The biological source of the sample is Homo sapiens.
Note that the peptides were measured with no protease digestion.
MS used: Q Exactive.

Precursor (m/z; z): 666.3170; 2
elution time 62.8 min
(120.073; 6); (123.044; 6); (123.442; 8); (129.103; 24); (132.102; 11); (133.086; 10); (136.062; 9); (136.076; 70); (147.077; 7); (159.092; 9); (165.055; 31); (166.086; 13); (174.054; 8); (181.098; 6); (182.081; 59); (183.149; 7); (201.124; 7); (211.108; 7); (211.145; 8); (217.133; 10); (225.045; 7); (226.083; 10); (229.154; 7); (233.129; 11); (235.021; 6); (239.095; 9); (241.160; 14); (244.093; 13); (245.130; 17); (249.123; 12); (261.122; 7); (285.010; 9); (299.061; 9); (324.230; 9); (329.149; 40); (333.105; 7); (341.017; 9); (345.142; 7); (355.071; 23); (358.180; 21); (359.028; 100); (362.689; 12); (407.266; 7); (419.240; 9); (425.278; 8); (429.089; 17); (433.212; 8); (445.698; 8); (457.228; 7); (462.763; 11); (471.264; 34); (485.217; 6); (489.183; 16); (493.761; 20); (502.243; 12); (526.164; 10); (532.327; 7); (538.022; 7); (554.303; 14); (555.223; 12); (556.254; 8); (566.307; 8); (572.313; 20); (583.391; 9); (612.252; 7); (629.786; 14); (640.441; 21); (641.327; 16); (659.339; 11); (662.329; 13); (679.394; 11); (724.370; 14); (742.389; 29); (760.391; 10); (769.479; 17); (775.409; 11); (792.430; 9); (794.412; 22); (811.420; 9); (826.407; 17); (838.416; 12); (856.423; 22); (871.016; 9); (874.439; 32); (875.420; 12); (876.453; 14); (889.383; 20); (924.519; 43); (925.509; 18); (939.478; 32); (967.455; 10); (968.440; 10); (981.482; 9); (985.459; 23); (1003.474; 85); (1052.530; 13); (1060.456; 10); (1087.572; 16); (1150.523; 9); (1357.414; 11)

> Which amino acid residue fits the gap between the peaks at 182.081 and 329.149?
The two peaks differ by 147.068; this matches phenylalanine (F), residue mass 147.068.

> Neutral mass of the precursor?
Neutral mass = 2 × (m/z − 1.00728) = 1330.619 Da.

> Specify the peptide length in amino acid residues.
11 residues in total.

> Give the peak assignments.
b_9 1003.474
immonium Y 136.076
y_1 182.081
y_2 329.149
b_4 471.264
b_8 874.439
b_9-CH4SO 939.478
b_9-H2O 985.459
b_8-H2O 856.423
b_3 358.180
b_5 572.313
b_6-H2O 641.327
b_5-H2O 554.303
b_6 659.339
b_7 760.391
internal-PLL 324.230
internal-PLLT 425.278
b_4-CH4SO 407.266
internal-TNE 345.142
b_2-CH4SO 181.098

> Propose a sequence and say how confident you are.
M(+15.99)PLLTSTNEFY [almost certain]

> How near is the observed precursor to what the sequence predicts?
Theoretical m/z = 666.3130, thus error = +6.0 ppm.

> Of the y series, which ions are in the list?
y1 and y2.

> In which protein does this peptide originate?
Copper-transporting ATPase 1 (ATP7A, Q04656), residues 461 to 471.